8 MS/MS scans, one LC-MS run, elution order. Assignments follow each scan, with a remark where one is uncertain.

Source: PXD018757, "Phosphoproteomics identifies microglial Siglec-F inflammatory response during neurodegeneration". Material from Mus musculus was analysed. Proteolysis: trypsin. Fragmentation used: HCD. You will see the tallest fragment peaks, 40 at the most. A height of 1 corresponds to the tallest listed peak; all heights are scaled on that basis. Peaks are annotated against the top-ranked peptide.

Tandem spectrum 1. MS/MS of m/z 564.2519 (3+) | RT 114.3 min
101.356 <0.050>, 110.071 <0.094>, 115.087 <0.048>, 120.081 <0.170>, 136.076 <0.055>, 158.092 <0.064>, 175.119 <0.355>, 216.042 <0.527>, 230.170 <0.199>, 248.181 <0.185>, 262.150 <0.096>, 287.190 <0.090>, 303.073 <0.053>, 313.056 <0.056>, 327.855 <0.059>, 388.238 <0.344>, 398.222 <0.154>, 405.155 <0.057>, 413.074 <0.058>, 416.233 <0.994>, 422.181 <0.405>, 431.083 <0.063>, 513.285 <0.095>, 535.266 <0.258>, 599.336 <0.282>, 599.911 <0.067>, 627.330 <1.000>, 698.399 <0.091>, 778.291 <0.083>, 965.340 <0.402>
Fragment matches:
m/z 175.119: y1 +R
m/z 262.150: y2 +S
m/z 965.340: y8
m/z 287.190: b1 +[TMT6plex]-G
m/z 416.233: b2 +E
m/z 513.285: b3 +P
m/z 158.092: y1-NH3
m/z 398.222: b2-H2O
m/z 388.238: a2
m/z 230.170: tag ion
Putative peptide: [TMT6plex]-GEPRGS[Phospho]T[Phospho]GLANSR
Probability: 0.55
Could also be: [TMT6plex]-GEPRGS[Phospho]TGLANS[Phospho]R - 0.30
The fragments leave the site open.

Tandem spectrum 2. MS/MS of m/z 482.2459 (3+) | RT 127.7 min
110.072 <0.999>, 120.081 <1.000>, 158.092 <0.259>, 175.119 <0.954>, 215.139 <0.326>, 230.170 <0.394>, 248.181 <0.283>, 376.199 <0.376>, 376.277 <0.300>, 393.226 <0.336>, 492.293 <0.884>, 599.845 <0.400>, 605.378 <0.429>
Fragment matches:
m/z 175.119: y1 +R
m/z 393.226: y3 +FA
m/z 492.293: y4 +V
m/z 605.378: y5 +I
m/z 158.092: y1-NH3
m/z 376.199: y3-NH3
m/z 110.072: immonium H
m/z 120.081: immonium F
m/z 230.170: tag ion
Putative peptide: [TMT6plex]-Y[Phospho]HTEIVFAR
Probability: 0.75
Could also be: [TMT6plex]-YHT[Phospho]EIVFAR - 0.25
The fragments leave the site open.

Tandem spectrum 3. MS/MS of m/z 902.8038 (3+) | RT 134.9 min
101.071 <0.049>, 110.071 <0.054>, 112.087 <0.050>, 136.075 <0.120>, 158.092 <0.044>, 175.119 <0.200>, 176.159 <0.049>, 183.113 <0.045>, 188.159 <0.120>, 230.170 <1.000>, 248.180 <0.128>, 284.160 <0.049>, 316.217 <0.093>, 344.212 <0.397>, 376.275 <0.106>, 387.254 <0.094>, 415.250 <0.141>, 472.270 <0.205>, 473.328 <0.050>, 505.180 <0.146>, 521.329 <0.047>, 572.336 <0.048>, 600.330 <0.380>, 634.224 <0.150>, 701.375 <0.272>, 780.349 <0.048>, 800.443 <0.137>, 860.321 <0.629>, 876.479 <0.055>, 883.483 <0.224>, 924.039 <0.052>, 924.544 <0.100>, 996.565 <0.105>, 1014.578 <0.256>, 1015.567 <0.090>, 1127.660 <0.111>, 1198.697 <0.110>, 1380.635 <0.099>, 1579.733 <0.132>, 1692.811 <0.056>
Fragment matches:
m/z 175.119: y1 +R
m/z 505.180: y3 +Y[Phospho]S
m/z 634.224: y4 +E
m/z 860.321: y6 +PE
m/z 1380.635: y8 +YK[TMT6plex]
m/z 1579.733: y10 +AQ
m/z 1692.811: y11 +I
m/z 344.212: b1 +[TMT6plex]-N
m/z 415.250: b2 +A
m/z 472.270: b3 +G
m/z 600.330: b4 +Q
m/z 701.375: b5 +T
m/z 800.443: b6 +V
m/z 1014.578: b8 +TI
m/z 1127.660: b9 +I
m/z 1198.697: b10 +A
m/z 924.039: b13^2 +QYK[TMT6plex]
m/z 158.092: y1-NH3
m/z 883.483: b7-H2O
m/z 996.565: b8-H2O
m/z 316.217: a1
m/z 387.254: a2
m/z 572.336: a4
m/z 521.329: int(YK[TMT6plex])
m/z 101.071: immonium Q
m/z 112.087: immonium R-NH3
m/z 136.075: immonium Y
m/z 230.170: tag ion
m/z 924.544: b13^2+i
Putative peptide: [TMT6plex]-NAGQTVTIIAQYK[TMT6plex]PEEY[Phospho]SR
Probability: 0.99
Matched intensity: 87%

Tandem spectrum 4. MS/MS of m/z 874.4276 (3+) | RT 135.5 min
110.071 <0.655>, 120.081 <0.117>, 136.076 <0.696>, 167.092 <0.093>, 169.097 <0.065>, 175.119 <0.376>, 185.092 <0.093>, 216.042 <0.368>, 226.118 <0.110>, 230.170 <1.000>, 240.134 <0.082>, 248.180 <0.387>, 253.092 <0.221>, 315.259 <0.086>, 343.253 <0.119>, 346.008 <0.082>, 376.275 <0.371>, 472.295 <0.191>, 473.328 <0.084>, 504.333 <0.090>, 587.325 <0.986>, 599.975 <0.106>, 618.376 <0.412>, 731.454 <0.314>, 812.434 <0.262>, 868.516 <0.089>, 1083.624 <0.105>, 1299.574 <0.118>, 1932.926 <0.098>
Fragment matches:
m/z 376.275: y1 +K[TMT6plex]
m/z 504.333: y2 +Q
m/z 618.376: y3 +N
m/z 731.454: y4 +L
m/z 868.516: y5 +H
m/z 343.253: b1 +[TMT6plex]-I
m/z 472.295: b2 +E
m/z 587.325: b3 +D
m/z 812.434: b5 +PQ
m/z 315.259: a1
m/z 226.118: int(PQ)
m/z 253.092: int(DH)
m/z 110.071: immonium H
m/z 136.076: immonium Y
m/z 216.042: immonium Y(ph)
m/z 230.170: tag ion
Putative peptide: [TMT6plex]-IEDPQYGTYY[Phospho]VDHLNQK[TMT6plex]
Probability: 0.40
Could also be: [TMT6plex]-IEDPQY[Phospho]GTYYVDHLNQK[TMT6plex] - 0.30; [TMT6plex]-IEDPQYGTY[Phospho]YVDHLNQK[TMT6plex] - 0.20
The fragments leave the site open.

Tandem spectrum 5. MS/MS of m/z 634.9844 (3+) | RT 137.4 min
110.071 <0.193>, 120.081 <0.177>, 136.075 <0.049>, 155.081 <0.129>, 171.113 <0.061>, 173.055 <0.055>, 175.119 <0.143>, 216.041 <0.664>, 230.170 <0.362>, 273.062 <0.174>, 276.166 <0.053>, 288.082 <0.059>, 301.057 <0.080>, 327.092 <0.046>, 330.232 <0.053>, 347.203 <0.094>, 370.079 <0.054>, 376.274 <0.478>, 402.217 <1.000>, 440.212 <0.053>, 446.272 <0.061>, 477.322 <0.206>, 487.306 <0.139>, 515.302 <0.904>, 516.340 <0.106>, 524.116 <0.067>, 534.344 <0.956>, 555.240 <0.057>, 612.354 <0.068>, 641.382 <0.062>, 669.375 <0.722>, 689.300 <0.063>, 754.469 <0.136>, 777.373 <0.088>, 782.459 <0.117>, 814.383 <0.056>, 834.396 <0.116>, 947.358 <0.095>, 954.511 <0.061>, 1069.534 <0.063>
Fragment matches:
m/z 376.274: y1 +K[TMT6plex]
m/z 477.322: y2 +T
m/z 534.344: y3 +G
m/z 777.373: y4 +Y[Phospho]
m/z 834.396: y5 +G
m/z 402.217: b2 +[TMT6plex]-GD
m/z 515.302: b3 +I
m/z 612.354: b4 +P
m/z 669.375: b5 +G
m/z 782.459: b6 +L
m/z 954.511: b8 +GD
m/z 1069.534: b9 +D
m/z 487.306: a3
m/z 641.382: a5
m/z 754.469: a6
m/z 155.081: int(PG)
m/z 171.113: int(GL)
m/z 173.055: int(GD)
m/z 273.062: int(GY[Phospho]-CO)
m/z 288.082: int(GDD)
m/z 301.057: int(GY[Phospho])
m/z 440.212: int(PGLGD)
m/z 555.240: int(PGLGDD)
m/z 136.075: immonium Y
m/z 216.041: immonium Y(ph)
m/z 230.170: tag ion
Putative peptide: [TMT6plex]-GDIPGLGDDGY[Phospho]GTK[TMT6plex]
Probability: 0.99
Matched intensity: 84%

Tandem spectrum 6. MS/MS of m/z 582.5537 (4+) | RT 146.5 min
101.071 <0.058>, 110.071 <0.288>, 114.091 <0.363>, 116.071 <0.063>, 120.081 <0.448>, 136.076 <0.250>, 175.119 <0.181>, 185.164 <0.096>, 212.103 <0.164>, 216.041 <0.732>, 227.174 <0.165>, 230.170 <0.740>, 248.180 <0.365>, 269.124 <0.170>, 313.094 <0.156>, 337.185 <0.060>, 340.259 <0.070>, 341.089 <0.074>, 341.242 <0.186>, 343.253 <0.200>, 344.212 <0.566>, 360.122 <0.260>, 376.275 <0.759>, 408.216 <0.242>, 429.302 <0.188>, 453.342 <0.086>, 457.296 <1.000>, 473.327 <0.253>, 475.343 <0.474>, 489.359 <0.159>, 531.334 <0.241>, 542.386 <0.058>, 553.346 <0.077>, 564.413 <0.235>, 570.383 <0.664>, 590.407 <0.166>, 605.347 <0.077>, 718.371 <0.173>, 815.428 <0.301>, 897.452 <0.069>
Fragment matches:
m/z 376.275: y1 +K[TMT6plex]
m/z 475.343: y2 +V
m/z 718.371: y3 +Y[Phospho]
m/z 815.428: y4 +P
m/z 408.216: y4^2
m/z 344.212: b1 +[TMT6plex]-N
m/z 457.296: b2 +L
m/z 570.383: b3 +I
m/z 429.302: a2
m/z 542.386: a3
m/z 212.103: int(PN)
m/z 227.174: int(LI)
m/z 269.124: int(PNG)
m/z 313.094: int(PY[Phospho]-CO)
m/z 341.089: int(PY[Phospho])
m/z 360.122: int(PM[Oxidation]D)
m/z 136.076: immonium Y
m/z 216.041: immonium Y(ph)
m/z 230.170: tag ion
Putative peptide: [TMT6plex]-NLIPM[Oxidation]DPNGLSDPY[Phospho]VK[TMT6plex]
Probability: 0.90
Matched intensity: 66%

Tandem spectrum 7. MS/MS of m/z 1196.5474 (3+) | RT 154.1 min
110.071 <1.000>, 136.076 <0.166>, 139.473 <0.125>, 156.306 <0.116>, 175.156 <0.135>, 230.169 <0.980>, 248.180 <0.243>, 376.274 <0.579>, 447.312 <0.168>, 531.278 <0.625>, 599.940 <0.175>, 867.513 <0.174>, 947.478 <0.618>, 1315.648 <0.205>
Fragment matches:
m/z 376.274: y1 +K[TMT6plex]
m/z 447.312: y2 +A
m/z 947.478: y6
m/z 1315.648: y10
m/z 531.278: b2 +[TMT6plex]-WD
m/z 110.071: immonium H
m/z 136.076: immonium Y
m/z 230.169: tag ion
Putative peptide: [TMT6plex]-WDSY[Phospho]ENMSADGEVLHTQGPVDGSLY[Phospho]AK[TMT6plex]
Probability: 0.30
Could also be: [TMT6plex]-WDS[Phospho]YENMSADGEVLHTQGPVDGSLY[Phospho]AK[TMT6plex] - 0.10; [TMT6plex]-WDSYENMS[Phospho]ADGEVLHTQGPVDGSLY[Phospho]AK[TMT6plex] - 0.10; [TMT6plex]-WDSYENMSADGEVLHT[Phospho]QGPVDGSLY[Phospho]AK[TMT6plex] - 0.05
The fragments leave the site open.

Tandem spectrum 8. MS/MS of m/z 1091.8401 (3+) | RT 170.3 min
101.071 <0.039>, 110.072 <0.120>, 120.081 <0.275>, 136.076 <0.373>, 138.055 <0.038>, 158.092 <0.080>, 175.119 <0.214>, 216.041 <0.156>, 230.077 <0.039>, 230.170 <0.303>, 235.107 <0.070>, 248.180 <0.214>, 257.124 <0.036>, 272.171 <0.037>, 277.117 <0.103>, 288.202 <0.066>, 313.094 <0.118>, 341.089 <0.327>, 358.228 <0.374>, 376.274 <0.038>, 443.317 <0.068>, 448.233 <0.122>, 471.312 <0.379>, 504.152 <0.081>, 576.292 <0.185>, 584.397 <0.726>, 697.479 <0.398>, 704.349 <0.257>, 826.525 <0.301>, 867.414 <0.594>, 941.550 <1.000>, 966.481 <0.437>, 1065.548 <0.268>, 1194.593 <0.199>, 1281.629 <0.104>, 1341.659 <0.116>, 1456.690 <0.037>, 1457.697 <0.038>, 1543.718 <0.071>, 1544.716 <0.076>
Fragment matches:
m/z 175.119: y1 +R
m/z 288.202: y2 +L
m/z 448.233: y3 +C[Carbamidomethyl]
m/z 576.292: y4 +Q
m/z 704.349: y5 +Q
m/z 867.414: y6 +Y
m/z 966.481: y7 +V
m/z 1065.548: y8 +V
m/z 1194.593: y9 +E
m/z 1341.659: y10 +F
m/z 1456.690: y11 +D
m/z 1543.718: y12 +S
m/z 358.228: b1 +[TMT6plex]-Q
m/z 471.312: b2 +L
m/z 584.397: b3 +I
m/z 697.479: b4 +I
m/z 826.525: b5 +E
m/z 941.550: b6 +D
m/z 1281.629: b8 +PY[Phospho]
m/z 158.092: y1-NH3
m/z 443.317: a2
m/z 230.077: int(ND)
m/z 257.124: int(QQ)
m/z 277.117: int(FE)
m/z 313.094: int(PY[Phospho]-CO)
m/z 341.089: int(PY[Phospho])
m/z 504.152: int(PY[Phospho]Y)
m/z 101.071: immonium Q
m/z 120.081: immonium F
m/z 136.076: immonium Y
m/z 216.041: immonium Y(ph)
m/z 230.170: tag ion
m/z 1457.697: y11+i
m/z 1544.716: y12+i
Putative peptide: [TMT6plex]-QLIIEDPY[Phospho]YGNDSDFEVVYQQC[Carbamidomethyl]LR
Probability: 0.90
Could also be: [TMT6plex]-QLIIEDPYY[Phospho]GNDSDFEVVYQQC[Carbamidomethyl]LR - 0.10
The fragments leave the site open.
Matched intensity: 94%